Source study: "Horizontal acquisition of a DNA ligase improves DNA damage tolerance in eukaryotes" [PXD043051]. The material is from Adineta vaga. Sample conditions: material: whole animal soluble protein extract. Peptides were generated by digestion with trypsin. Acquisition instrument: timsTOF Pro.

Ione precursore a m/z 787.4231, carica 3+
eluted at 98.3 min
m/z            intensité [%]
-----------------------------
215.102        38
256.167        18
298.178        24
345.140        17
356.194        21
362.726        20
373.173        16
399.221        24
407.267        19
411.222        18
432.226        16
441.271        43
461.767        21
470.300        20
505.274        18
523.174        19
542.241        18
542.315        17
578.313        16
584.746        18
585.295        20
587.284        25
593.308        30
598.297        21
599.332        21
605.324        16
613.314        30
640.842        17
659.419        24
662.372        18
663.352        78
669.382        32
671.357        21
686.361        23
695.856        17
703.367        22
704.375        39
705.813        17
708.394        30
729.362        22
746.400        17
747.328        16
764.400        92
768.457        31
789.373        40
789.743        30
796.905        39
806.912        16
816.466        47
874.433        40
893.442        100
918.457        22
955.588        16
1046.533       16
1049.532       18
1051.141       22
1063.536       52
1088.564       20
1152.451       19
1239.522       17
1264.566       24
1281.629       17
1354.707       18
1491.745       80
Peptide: DVLLIDVTPLSMGIETAGGVMTK, 0.99
Modifications: none | Molecular formula: C103H178N24O34S2 | Error: +4.1 ppm | Cleavages seen: 11 of 22 | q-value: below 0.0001 | Observed mass: 2359.247 Da
Matched peaks: y9 893.442, y8 764.400, y15 1491.745, y7 663.352, y11 1063.536, b4 441.271, y16^2+ 796.905, b2 215.102, b6 669.382, b7 768.457, TPLS internal 399.221, VTP internal 298.178, b13 1354.707, y13 1281.629, y8-H2O 746.400, y11-NH3 1046.533